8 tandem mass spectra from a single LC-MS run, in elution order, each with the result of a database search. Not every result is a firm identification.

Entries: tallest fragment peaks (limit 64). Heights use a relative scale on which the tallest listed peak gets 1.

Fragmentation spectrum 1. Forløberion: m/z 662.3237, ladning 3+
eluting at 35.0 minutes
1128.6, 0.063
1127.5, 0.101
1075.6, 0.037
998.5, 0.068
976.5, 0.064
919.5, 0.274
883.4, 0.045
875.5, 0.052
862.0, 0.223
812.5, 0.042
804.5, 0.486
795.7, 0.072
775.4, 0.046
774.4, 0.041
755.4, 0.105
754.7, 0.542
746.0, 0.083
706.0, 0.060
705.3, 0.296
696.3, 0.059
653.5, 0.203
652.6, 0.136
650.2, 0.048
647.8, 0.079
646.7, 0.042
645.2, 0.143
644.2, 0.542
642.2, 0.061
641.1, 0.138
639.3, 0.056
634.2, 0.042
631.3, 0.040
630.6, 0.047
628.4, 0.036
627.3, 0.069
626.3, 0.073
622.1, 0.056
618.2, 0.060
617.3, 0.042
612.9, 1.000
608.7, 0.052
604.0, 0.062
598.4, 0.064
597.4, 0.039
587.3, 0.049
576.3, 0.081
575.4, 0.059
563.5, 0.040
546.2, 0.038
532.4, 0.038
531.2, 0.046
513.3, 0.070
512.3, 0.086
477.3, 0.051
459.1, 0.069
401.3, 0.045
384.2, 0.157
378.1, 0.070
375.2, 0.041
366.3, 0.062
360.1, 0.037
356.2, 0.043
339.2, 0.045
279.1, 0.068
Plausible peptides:
#1 VTSRPGQDGQVNAVVVDDE - 99%
PTMs: none
From protein: Small ribosomal subunit protein eS8 (rps8e, A0A558GDU6)
Fragment matches: 754.7: b15++ | 804.5: b16++ | 705.3: b14++ | 919.5: b18++ | 862.0: b17++ | 1127.5: y11-NH3 | 746.0: b15-H2O++ | 576.3: y5 | 378.1: y3 | 598.4: b6 | 1128.6: y11-NH3 isotope | 477.3: y4 | 360.1: y3-H2O

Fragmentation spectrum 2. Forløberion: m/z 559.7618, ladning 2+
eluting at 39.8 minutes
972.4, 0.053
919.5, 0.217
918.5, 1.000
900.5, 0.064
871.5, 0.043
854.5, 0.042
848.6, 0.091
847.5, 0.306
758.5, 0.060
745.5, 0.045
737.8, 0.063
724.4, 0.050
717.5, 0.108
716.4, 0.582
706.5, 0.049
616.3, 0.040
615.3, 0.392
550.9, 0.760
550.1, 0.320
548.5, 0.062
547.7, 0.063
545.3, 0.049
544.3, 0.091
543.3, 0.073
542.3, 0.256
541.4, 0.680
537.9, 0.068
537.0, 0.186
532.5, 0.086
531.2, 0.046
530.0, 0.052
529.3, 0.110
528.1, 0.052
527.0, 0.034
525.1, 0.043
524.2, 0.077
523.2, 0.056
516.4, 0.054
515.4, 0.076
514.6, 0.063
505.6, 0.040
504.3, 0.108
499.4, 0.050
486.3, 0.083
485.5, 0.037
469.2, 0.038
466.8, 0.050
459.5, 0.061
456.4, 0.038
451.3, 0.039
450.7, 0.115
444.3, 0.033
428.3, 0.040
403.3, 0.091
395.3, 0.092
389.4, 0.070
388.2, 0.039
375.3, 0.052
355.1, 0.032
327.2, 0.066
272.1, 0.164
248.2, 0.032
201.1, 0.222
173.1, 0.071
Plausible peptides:
#1 AEAMTGYFTK - 99%
PTMs: none
From protein: NH(3)-dependent NAD(+) synthetase (nadE, A0A6C0UWG8)
Fragment matches: 918.5: y8 | 550.9: prec-H2O++ | 716.4: y6 | 615.3: y5 | 847.5: y7 | 201.1: b2 | 919.5: y8 isotope | 272.1: b3 | 717.5: y6 isotope | 504.3: b5 | 395.3: y3 | 848.6: y7 isotope | 403.3: b4 | 486.3: b5-H2O | 173.1: a2 | 900.5: y8-H2O | 972.4: b9 | 375.3: a4 | 724.4: b7 | 871.5: b8 | 616.3: y5 isotope | 248.2: y2

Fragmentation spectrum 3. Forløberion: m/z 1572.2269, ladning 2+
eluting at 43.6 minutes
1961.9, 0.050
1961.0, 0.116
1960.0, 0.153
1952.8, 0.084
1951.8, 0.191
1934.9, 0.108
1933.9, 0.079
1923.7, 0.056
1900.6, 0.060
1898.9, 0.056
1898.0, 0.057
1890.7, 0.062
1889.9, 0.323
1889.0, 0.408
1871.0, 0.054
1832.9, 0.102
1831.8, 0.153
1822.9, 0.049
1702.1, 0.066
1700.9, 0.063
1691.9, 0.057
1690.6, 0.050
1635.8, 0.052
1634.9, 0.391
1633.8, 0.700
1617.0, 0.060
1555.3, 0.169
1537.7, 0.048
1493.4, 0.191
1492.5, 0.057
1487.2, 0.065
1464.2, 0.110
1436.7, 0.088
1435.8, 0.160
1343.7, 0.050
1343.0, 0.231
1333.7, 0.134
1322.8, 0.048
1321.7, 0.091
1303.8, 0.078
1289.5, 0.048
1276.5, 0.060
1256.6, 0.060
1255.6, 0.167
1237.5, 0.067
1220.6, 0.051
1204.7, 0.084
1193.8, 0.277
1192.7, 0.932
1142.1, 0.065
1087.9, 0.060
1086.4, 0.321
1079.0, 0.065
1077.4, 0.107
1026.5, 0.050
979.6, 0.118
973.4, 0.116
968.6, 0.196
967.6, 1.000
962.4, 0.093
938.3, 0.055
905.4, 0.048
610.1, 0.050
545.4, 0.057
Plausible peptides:
#1 ESNEPAESEPNAGPTPTNEPQPPVEAGELR - 90%
PTMs: none
From protein: TRAM domain-containing protein (FQA18_15350, A0A558G7R4)
Fragment matches: 967.6: y9 | 1192.7: y11 | 1633.8: y15 | 1889.0: y18 | 1634.9: y15 isotope | 1889.9: y18 isotope | 1086.4: y21++ | 1193.8: y11 isotope | 1343.0: y26++ | 968.6: y9 isotope | 1951.8: b19 | 1255.6: b12 | 1435.8: y13 | 1831.8: y17 | 1960.0: y19 | 1333.7: y26-H2O++ | 1961.0: y19 isotope | 973.4: b9 | 1464.2: y28++ | 1934.9: b19-NH3 | 1832.9: y17 isotope | 1321.7: y12 | 1436.7: y13 isotope | 1952.8: b19 isotope | 1933.9: b19-H2O | 1303.8: y12-H2O | 1237.5: b12-H2O | 1256.6: b12 isotope | 1617.0: y15-NH3 | 545.4: y5 | 1492.5: b15-H2O | 1691.9: b17-NH3 | 1871.0: y18-H2O | 610.1: b6-H2O | 1690.6: b17-H2O | 1822.9: b18 | 1322.8: y12 isotope

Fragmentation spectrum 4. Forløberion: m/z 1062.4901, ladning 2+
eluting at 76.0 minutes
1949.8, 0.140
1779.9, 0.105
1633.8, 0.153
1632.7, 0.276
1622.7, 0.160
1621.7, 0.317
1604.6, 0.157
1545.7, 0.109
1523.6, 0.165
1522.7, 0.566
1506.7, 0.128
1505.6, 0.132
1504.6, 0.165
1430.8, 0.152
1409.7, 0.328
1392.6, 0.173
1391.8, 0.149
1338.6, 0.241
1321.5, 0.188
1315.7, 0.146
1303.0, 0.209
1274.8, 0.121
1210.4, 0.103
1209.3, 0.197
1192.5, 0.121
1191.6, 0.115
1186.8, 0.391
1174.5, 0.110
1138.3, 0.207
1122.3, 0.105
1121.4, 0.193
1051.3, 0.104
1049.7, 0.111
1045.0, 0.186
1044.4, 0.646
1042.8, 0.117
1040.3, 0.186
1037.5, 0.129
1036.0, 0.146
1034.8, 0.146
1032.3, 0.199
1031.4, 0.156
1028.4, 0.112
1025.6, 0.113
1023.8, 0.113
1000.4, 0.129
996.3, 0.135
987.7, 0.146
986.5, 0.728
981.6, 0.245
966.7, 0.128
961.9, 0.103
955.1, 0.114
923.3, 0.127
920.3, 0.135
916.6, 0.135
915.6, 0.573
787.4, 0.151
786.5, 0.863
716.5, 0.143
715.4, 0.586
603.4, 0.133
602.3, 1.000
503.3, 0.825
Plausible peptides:
#1 NTEFSDDEEAAEAIVSQIR - 99%
PTMs: none
Fragment matches: 602.3: y5 | 786.5: y7 | 503.3: y4 | 986.5: y9 | 715.4: y6 | 915.6: y8 | 1522.7: b14 | 1186.8: y11 | 1409.7: b13 | 1621.7: b15 | 1632.7: y15 | 1338.6: b12 | 1138.3: b10 | 1209.3: b11 | 1121.4: b10-NH3 | 1321.5: b12-NH3 | 1392.6: b13-NH3 | 1504.6: b14-H2O | 1523.6: b14 isotope | 1622.7: b15 isotope | 1604.6: b15-NH3 | 1633.8: y15 isotope | 1430.8: y13 | 787.4: y7 isotope | 1315.7: y12 | 987.7: y9 isotope | 716.5: y6 isotope | 1949.8: b18 | 916.6: y8 isotope | 920.3: b8-H2O | 603.4: y5 isotope | 1192.5: b11-NH3 | 955.1: y17++ | 1545.7: y14 | 1122.3: b10-NH3 isotope | 1779.9: y16 | 1210.4: b11 isotope

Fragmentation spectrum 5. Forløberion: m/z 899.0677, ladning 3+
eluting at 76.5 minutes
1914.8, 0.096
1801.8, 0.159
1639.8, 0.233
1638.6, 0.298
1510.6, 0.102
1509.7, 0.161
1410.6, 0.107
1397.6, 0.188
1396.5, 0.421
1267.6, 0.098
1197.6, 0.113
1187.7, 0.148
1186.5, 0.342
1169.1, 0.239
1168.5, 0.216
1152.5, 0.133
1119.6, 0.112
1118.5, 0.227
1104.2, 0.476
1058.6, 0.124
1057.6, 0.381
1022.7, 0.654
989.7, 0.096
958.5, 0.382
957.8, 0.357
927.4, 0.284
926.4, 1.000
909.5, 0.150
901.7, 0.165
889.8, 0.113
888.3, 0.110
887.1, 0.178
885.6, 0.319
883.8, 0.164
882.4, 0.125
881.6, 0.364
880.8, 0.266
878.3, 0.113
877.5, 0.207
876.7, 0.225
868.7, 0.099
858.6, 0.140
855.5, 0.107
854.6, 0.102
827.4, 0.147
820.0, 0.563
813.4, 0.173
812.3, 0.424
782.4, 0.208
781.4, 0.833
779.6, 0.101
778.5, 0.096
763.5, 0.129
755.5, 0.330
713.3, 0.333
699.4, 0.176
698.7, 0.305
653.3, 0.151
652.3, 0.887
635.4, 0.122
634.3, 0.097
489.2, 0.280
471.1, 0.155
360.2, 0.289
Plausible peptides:
#1 IPDEEDLNPEDEIEYLEYEGQR - 99%
PTMs: none
From protein: Translation initiation factor 5A (eif5a, A0A8T5CTH5)
Fragment matches: 926.4: b8 | 652.3: y5 | 781.4: y6 | 1022.7: b17++ | 820.0: b14++ | 1104.2: b18++ | 812.3: b7 | 1396.5: b12 | 1057.6: y8 | 957.8: b16++ | 1186.5: y9 | 755.5: b13++ | 885.6: y14++ | 698.7: b12++ | 1638.6: b14 | 360.2: y3 | 927.4: b8 isotope | 489.2: y4 | 1639.8: b14 isotope | 1168.5: b19++ or y9-H2O | 782.4: y6 isotope | 1397.6: b12 isotope | 813.4: b7 isotope | 901.7: b15++ | 1509.7: b13 | 1801.8: b15 | 653.3: y5 isotope | 1187.7: y9 isotope | 1152.5: b10 | 763.5: y12-H2O++ | 1058.6: y8 isotope | 635.4: y5-NH3 | 1410.6: y11-H2O | 1510.6: b13 isotope | 1267.6: b11 | 634.3: b11++ or y5-H2O | 1914.8: b16

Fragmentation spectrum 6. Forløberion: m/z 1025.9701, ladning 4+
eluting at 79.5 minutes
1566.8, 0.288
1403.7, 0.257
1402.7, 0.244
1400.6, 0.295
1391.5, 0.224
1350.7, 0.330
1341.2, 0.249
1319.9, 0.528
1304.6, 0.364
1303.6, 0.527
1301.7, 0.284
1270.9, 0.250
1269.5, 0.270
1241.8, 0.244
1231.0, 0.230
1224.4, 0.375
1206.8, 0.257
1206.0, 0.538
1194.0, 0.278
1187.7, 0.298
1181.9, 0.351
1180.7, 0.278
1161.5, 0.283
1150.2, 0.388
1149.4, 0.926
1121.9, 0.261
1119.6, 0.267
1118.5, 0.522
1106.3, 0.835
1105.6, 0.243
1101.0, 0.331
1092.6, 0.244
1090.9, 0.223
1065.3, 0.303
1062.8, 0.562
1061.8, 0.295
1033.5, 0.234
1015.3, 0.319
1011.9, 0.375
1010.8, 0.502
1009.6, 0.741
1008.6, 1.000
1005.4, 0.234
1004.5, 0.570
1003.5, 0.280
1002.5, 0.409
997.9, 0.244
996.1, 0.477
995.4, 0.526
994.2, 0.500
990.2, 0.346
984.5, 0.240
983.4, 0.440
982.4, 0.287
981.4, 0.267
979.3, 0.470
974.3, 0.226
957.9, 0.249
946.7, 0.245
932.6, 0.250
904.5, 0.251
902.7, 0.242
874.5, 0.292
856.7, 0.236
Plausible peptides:
#1 ITDSEILTSSGGDVTGSAISSSDAGNLYVNADYNYESAEK - 60%
Fragment matches: 1149.4: y21++ | 1206.0: y22++ | 1303.6: y11 | 1118.5: y9 | 1304.6: y11 isotope | 990.2: b21++ | 1161.5: b12 | 1119.6: y9 isotope | 1403.7: y12 isotope | 1341.2: b28-H2O++ | 946.7: b20++ | 1402.7: y12 | 1105.6: y20++ | 1033.5: b22++ | 1090.9: b23++

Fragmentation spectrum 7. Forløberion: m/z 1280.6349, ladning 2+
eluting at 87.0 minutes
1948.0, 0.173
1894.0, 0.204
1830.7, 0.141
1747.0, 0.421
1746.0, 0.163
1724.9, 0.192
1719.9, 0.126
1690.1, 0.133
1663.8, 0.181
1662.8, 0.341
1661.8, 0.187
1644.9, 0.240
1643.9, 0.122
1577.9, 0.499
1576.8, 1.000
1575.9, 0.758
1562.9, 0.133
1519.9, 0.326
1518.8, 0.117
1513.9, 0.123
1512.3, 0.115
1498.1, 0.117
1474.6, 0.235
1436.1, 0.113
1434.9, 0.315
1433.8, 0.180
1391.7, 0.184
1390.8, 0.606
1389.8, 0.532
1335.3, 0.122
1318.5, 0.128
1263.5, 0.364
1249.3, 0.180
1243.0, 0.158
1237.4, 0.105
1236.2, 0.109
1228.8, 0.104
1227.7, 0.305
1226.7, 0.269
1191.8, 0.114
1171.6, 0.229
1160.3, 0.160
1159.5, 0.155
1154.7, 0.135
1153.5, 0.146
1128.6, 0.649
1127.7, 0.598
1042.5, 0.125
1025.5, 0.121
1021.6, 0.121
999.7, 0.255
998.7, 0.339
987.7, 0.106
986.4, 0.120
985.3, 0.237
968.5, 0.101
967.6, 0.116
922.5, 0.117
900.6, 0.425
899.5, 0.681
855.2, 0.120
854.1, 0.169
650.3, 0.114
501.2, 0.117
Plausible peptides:
#1 EIYDM[Oxidation]FGLGEYVEVGEVLSVPAK - 90%
PTMs: oxidation on M5
Fragment matches: 1575.9: y15 | 899.5: y9 | 1127.7: y11 | 1389.8: y13 | 900.6: y9 isotope | 998.7: y10 | 1226.7: y12 | 999.7: y10 isotope | 1171.6: b10 | 1661.8: b14 | 1746.0: y17 | 1153.5: b10-H2O | 1042.5: b9 | 1518.8: y14 | 501.2: y5 | 650.3: b5-H2O

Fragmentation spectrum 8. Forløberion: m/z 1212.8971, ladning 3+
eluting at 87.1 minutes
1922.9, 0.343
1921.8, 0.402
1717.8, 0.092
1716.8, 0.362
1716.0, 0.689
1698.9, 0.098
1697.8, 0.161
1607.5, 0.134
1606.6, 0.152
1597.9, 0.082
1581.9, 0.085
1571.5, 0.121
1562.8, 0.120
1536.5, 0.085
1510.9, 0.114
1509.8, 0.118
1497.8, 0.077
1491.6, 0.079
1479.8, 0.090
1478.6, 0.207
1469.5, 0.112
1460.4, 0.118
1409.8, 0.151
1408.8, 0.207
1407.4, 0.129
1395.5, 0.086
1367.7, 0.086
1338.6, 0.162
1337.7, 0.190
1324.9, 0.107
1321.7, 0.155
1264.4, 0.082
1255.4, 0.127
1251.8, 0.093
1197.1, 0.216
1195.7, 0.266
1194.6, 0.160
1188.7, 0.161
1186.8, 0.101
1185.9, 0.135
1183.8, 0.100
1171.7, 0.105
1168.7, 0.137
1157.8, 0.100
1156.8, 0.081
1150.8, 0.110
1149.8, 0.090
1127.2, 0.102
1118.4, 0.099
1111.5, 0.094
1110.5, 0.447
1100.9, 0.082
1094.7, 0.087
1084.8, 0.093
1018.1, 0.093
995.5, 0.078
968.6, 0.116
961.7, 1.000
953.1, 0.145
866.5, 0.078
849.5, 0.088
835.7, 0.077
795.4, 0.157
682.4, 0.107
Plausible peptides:
#1 AIM[Oxidation]HFGLSIGIDDESIPDEATAQVDEAIDAAYDK - 90%
PTMs: oxidation on M3
From protein: DNA-directed RNA polymerase subunit Rpo1N (rpo1N, A0A558GC89)
Fragment matches: 961.7: y18++ | 1716.0: b16 | 1110.5: y10 | 1921.8: y18 | 1716.8: b16 isotope | 1922.9: y18 isotope | 1478.6: b28++ | 1408.8: y13 | 1337.7: y12 | 1338.6: y12 isotope | 1697.8: b16-H2O | 795.4: y7 | 1321.7: b25++ | 1409.8: y13 isotope | 1571.5: b30++ | 1509.8: y14 | 968.6: b9-H2O | 1510.9: y14 isotope | 1469.5: b28-H2O++ | 1150.8: b22++ | 682.4: y6 | 1183.8: y22++ | 1698.9: b16-H2O isotope | 1111.5: y10 isotope | 1018.1: y19++ | 849.5: y8-NH3 or b16-H2O++ | 1264.4: b24++ | 1597.9: b31-H2O++ | 1156.8: b11 | 1491.6: y14-H2O | 866.5: y8 | 995.5: y9 | 1497.8: b14-H2O

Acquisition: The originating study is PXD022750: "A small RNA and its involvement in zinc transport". The biological source of the sample is Haloferax volcanii. Cleavage enzyme: trypsin. Acquisition: CID on LTQ Orbitrap Velos. MS2 resolution: low (0.5 m/z tolerance).